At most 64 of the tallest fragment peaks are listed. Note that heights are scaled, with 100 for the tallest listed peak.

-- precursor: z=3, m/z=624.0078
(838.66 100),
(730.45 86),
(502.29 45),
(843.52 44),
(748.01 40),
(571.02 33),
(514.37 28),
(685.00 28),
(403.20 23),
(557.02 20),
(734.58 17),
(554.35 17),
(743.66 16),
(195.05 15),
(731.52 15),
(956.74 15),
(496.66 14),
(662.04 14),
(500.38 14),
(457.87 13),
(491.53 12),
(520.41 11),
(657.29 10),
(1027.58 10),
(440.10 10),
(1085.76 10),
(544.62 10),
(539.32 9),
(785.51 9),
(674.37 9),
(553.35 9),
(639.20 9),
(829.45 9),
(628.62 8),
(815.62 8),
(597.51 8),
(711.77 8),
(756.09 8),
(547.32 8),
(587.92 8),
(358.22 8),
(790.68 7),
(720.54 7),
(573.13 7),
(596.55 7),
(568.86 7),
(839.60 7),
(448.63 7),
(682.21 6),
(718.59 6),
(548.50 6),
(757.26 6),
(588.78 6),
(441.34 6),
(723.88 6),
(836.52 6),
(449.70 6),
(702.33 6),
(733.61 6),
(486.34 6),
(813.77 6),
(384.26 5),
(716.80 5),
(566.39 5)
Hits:
1. GHYT(+27.99)IGKEIIDLVLDR, 0.50
2. GHYTIGK(+27.99)EIIDLVLDR, 0.30
Positional isomers that this scan does not fully resolve.
Marked peaks (first sequence): 403.20 [y3] | 502.29 [y4] | 730.45 [y6] | 843.52 [y7] | 1085.76 [y9] | 838.66 [y14^2] | 195.05 [b2] | 358.22 [b3] | 657.29 [b6] | 785.51 [b7] | 457.87 [b8^2] | 1027.58 [b9] | 514.37 [b9^2] | 571.02 [b10^2] | 628.62 [b11^2] | 685.00 [b12^2] | 734.58 [b13^2] | 748.01 [y13-18^2] | 829.45 [y14-18^2] | 639.20 [b6-18] | 731.52 [y6 13C]

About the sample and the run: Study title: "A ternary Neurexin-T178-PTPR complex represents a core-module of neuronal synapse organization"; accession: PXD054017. The study covers Mus musculus and Rattus norvegicus. Sample conditions: material: brain membrane fraction; treatment: affinity purification with anti-GBRG2; method: Orbitrap Elite, CID top10. Cleaved with trypsin. MS2 resolution: low (0.5 m/z tolerance).